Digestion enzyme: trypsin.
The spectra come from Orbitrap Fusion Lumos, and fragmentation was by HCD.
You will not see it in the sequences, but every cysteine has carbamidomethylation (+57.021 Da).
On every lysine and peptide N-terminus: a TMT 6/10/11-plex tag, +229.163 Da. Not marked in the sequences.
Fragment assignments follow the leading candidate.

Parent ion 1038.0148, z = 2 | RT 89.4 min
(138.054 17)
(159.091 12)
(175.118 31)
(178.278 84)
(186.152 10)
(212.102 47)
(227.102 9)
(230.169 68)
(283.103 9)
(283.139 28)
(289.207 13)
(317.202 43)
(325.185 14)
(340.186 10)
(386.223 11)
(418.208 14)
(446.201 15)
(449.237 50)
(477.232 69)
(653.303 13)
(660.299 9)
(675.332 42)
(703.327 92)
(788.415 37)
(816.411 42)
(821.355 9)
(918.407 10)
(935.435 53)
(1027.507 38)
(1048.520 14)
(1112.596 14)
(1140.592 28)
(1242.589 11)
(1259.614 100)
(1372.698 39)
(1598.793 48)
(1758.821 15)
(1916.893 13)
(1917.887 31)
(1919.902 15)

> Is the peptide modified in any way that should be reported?
Modifications to report: none.

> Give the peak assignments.
175.12 → y1 +R
653.30 → y4 +YWE
935.44 → y7 +PNA
1048.52 → y8 +I
1259.61 → y10 +PN
1372.70 → y11 +L
1598.79 → y13 +PE
1758.82 → y14 +C
317.20 → b1 +S
477.23 → b2 +C
703.33 → b4 +PE
816.41 → b5 +L
1027.51 → b7 +PN
1140.59 → b8 +I
821.36 → y6-NH3
918.41 → y7-NH3
1242.59 → y10-NH3
289.21 → a1
449.24 → a2
675.33 → a4
788.42 → a5
1112.60 → a8
212.10 → internal PN
227.10 → internal PE
283.14 → internal PNA
325.19 → internal LPN
340.19 → internal PEL
446.20 → internal PNAY
159.09 → imm(W)
230.17 → tag ion

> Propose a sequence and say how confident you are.
1. SCPELPNIPNAYWER: very high